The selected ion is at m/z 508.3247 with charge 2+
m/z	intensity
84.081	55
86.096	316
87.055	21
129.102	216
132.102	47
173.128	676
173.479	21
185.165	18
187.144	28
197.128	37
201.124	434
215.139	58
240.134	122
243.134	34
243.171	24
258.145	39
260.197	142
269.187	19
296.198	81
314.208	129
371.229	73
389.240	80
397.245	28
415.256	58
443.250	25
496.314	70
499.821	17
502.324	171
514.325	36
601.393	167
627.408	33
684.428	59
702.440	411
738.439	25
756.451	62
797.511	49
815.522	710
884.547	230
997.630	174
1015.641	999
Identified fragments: 132.10: y1; 260.20: y2; 389.24: y3; 502.32: y4; 601.39: y5; 702.44: y6; 815.52: y7; 201.12: b2; 314.21: b3; 415.26: b4; 514.33: b5; 627.41: b6; 756.45: b7; 884.55: b8; 243.17: y2-NH3; 371.23: y3-H2O; 684.43: y6-H2O; 797.51: y7-H2O; 296.20: b3-H2O; 397.25: b4-H2O; 496.31: b5-H2O; 738.44: b7-H2O; 173.13: a2; 1015.64: parent; 187.14: internal LT-CO; 197.13: internal LT-H2O; 215.14: internal LT; 240.13: internal EK-H2O; 243.13: internal IE; 258.15: internal EK; 443.25: internal TVIE; 84.08: imm(K-NH3); 86.10: imm(L/I)
Peptide matches: {"SLLTVIEKL": "99%"}
Modifications: none
Molecular formula: C47H86N10O14
Calculated mass: 1014.6325 Da
Explained intensity: 92%
Backbone bonds with an ion: 7 of 8
Protein: Zinc finger protein 507 (ZNF507, Q8TCN5)
Location: 586-594
Species: Homo sapiens
Observed mass: 1014.635 Da

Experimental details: Material from Homo sapiens was analysed. Experimental condition: run type: fraction series; strain: SK-N-MC expressing HLA-A*02:01; material: cells; health: Ewing sarcoma; treatment: untreated; extract: HLA class I peptides (bb7.2 immunoprecipitation); fraction: 5. No digest: the peptides were measured without adding a protease. Instrument: Orbitrap Fusion.